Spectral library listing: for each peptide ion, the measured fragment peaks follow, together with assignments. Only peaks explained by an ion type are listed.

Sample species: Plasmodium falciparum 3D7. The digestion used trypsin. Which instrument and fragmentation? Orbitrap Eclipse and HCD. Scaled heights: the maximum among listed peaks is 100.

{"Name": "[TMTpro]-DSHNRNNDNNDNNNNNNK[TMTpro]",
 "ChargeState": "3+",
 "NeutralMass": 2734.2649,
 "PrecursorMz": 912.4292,
 "masses": [1600.71,1258.59,1257.59,971.92,907.49,800.85,793.45,758.37,743.34,679.41,644.33,629.30,616.34,565.36,507.28,458.16,457.18,451.32,420.24,305.21,110.07],
 "heights": [15.1,18.1,16.9,10.3,10.7,19.6,23.7,10.0,10.7,40.1,24.5,47.9,11.8,53.6,16.5,9.4,10.7,76.6,100.0,71.9,9.5],
 "assignment": ["b11+","b8+ iso1","b8+","b14++","y5+","b11++","y4+","b4+","b10++","y3+","b3+","b8++","a3+","y2+","b2+","NNDN internal","NNNN internal","y1+","b1+","whole tag","H immonium"]}
Probability correct: 0.99

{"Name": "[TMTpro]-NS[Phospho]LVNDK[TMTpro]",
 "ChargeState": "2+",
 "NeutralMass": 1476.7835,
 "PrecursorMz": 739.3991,
 "masses": [1027.48,961.56,929.50,892.54,814.47,798.41,779.46,770.41,700.43,690.41,680.39,601.36,566.35,488.28,451.32,419.26,391.26,305.21],
 "heights": [4.6,12.9,31.9,13.6,15.9,5.4,21.1,5.2,26.6,100.0,51.3,39.7,17.7,52.6,68.1,39.4,7.9,47.0],
 "assignment": ["b6+","y6-H3PO4+","b6-H3PO4+","y5+","b5-H3PO4+","b4+","y4+","a4+","b4-H3PO4+","p-H3PO4++","y3+","b3-H3PO4+","y2+","b2-H3PO4+","y1+","b1+","a1+","whole tag"]}
Probability correct: 0.99